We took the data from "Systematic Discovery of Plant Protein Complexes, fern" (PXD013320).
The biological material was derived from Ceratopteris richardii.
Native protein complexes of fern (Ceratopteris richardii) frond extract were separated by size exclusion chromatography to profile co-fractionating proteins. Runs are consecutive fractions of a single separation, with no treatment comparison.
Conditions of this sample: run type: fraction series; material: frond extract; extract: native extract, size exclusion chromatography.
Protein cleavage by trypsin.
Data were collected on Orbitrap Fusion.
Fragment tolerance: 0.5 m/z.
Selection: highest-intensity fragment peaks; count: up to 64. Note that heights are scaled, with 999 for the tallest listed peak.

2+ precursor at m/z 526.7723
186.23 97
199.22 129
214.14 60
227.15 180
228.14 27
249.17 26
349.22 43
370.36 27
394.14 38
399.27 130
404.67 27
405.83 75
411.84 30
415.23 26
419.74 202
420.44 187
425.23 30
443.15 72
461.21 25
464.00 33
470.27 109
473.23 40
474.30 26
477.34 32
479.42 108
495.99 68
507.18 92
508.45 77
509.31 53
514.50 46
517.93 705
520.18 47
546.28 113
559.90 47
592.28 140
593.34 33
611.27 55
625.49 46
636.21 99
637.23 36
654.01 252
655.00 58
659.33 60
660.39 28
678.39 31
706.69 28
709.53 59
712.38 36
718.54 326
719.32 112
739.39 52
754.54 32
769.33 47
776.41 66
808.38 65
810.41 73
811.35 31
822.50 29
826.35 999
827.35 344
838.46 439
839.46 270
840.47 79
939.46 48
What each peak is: 425.23 is y3 +SYR; 611.27 is y5 +DA; 712.38 is y6 +T; 769.33 is y7 +G; 826.35 is y8 +G; 939.46 is y9 +L; 470.27 is y9++; 227.15 is b2 +IL; 808.38 is y8-H2O; 199.22 is a2; 517.93 is precursor-H2O++; 827.35 is y8 isotope
Sequences that fit:
1) ILGGTDASYR (99%)
Modified residues: none
Formula: C45H73N13O16
Calculated monoisotopic mass: 1051.5298 Da
Precursor mass error: +0.2 ppm
Matched intensity: 39%
Bonds covered: 6 of 9
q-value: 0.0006
From protein: Malic enzyme (KP509_22G025900, A0A8T2S3G5)
Position in protein: 359-368
Organism: Ceratopteris richardii
Precursor neutral mass: 1051.530 Da
Residues the ladder does not order: D6-A7, S8-R10